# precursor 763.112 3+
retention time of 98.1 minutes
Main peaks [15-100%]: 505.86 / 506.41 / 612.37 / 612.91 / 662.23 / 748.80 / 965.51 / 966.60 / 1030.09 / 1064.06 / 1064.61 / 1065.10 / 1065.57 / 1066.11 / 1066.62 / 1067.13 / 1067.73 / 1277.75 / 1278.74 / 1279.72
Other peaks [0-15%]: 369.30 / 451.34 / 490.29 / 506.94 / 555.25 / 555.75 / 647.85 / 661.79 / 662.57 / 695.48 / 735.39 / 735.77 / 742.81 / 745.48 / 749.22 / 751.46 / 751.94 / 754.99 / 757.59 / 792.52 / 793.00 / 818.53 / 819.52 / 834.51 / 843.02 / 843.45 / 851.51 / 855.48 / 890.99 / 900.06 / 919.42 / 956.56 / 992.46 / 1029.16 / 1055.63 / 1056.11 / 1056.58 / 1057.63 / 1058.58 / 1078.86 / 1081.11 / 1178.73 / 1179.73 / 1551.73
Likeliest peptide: [TMTpro]-K[TMTpro]GTDVNVFNTILTTR
ID confidence: 0.99
Modified residues: a TMTpro tag on the N-terminus and a TMTpro tag on K1; Molecular formula: C89[13C]14H173N23[15N]4O30; Theoretical neutral mass: 2286.3193 Da; Matched intensity: 30%; Cleavages seen: 10 of 14; Taxon: Homo sapiens; Residues the ladder does not order: G2-D4, T13-R15
Peak assignments:
490.29 y4
818.53 y7
965.51 y8
1064.61 y9
1178.73 y10
1277.75 y11
369.30 b1²⁺
505.86 b4²⁺
555.25 b5²⁺
612.37 b6²⁺
662.23 b7²⁺
735.77 b8²⁺
792.52 b9²⁺
843.45 b10²⁺
956.56 b12²⁺
890.99 b11-NH3²⁺ or b11-H2O²⁺
819.52 y7 13C
966.60 y8 13C

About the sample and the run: Taxonomy: Homo sapiens. Sample details: material: cultured cells; mixed conditions: mesothelioma patient-derived cell lines 7T, 8T, 13T and healthy primary control cells. Cleavage enzyme: trypsin. Peptides were fragmented with CID and the spectra were recorded on Orbitrap Fusion Lumos. Expect fragment mass errors of up to 0.5 m/z.